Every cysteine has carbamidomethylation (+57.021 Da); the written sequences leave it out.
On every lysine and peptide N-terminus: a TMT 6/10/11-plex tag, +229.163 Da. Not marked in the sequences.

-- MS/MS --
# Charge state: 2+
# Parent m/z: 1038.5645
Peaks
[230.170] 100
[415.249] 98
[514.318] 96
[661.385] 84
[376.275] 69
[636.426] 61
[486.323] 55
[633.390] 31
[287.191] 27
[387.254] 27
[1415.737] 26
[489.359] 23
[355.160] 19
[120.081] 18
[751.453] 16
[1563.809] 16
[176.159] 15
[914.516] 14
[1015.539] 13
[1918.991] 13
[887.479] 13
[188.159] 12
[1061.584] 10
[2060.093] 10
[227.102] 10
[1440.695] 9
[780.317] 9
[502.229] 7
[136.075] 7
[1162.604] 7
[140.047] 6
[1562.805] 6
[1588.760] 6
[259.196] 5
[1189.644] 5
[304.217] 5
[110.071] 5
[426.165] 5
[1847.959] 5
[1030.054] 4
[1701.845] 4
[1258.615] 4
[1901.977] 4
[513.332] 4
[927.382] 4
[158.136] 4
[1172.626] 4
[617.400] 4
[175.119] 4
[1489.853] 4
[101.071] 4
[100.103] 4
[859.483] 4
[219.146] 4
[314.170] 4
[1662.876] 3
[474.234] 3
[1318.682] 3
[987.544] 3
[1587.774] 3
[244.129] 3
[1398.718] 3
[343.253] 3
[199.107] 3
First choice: GQVFPEQFYDFLK 0.99
Mods: only the fixed ones
Monoisotopic mass: 2075.1134 Da
Error: +0.5 ppm
Share of listed intensity explained: 86%
Backbone bonds with an ion: 12 of 12
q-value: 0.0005
Peaks accounted for:
* 101.071 = imm(Q)
* 120.081 = imm(F)
* 136.075 = imm(Y)
* 199.107 = int. PE-CO
* 227.102 = int. PE
* 230.170 = intact tag
* 259.196 = a1
* 287.191 = b1
* 355.160 = int. PEQ
* 376.275 = y1
* 387.254 = a2
* 415.249 = b2
* 426.165 = int. FYD
* 486.323 = a3
* 489.359 = y2
* 502.229 = int. FPEQ
* 514.318 = b3
* 633.390 = a4
* 636.426 = y3
* 661.385 = b4
* 751.453 = y4
* 780.317 = int. PEQFYD
* 859.483 = a6
* 887.479 = b6
* 914.516 = y5
* 987.544 = a7
* 1015.539 = b7
* 1030.054 = parent-NH3^2
* 1061.584 = y6
* 1162.604 = b8
* 1172.626 = y7-NH3
* 1189.644 = y7
* 1318.682 = y8
* 1398.718 = y9-NH3
* 1415.737 = y9
* 1440.695 = b10
* 1562.805 = y10
* 1587.774 = b11

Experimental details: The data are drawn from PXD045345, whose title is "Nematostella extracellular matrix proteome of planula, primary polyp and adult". The sample was prepared from Nematostella vectensis. Sample conditions: material: decellularized mesoglea (extracellular matrix). Peptides were generated by digestion with trypsin. Data acquired on Q Exactive.